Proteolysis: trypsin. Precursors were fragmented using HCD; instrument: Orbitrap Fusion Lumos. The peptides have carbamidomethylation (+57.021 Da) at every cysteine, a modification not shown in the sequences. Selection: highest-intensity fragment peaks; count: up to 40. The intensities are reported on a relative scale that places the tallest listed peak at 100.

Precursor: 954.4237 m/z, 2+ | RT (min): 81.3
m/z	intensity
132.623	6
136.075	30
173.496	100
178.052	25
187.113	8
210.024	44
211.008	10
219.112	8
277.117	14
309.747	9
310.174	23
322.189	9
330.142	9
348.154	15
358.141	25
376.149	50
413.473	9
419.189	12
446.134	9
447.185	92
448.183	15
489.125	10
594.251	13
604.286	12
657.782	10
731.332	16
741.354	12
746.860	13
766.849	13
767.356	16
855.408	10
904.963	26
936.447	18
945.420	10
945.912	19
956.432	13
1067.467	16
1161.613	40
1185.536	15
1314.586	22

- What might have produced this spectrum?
  - (pyro)-QTYAFETQTNHGKDEGV (prob. 0.99)

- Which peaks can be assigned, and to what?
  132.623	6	unknown
136.075	30	imm. Y
173.496	100	unknown
178.052	25	unknown
187.113	8	unknown
210.024	44	unknown
211.008	10	unknown
219.112	8	internal AF
277.117	14	internal FE
309.747	9	unknown
310.174	23	unknown
322.189	9	unknown
330.142	9	unknown
348.154	15	a3
358.141	25	b3-H2O
376.149	50	b3
413.473	9	unknown
419.189	12	y8-H2O^2+
446.134	9	unknown
447.185	92	b4
448.183	15	unknown
489.125	10	unknown
594.251	13	b5
604.286	12	y6
657.782	10	unknown
731.332	16	y13^2+
741.354	12	y7
746.860	13	unknown
766.849	13	y14^2+
767.356	16	y14^2+ isotope
855.408	10	y8
904.963	26	unknown
936.447	18	unknown
945.420	10	prec-H2O^2+
945.912	19	prec-NH3^2+
956.432	13	y9
1067.467	16	y10-NH3
1161.613	40	unknown
1185.536	15	y11
1314.586	22	y12

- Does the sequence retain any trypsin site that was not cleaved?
  1 altogether: after K13.

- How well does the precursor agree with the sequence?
  A theoretical m/z of 954.4239 puts the error at -0.3 ppm.

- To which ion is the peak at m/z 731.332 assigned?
  m/z 731.332 = y13^2+; the last 13 residues (FETQTNHGKDEGV), charge 2+.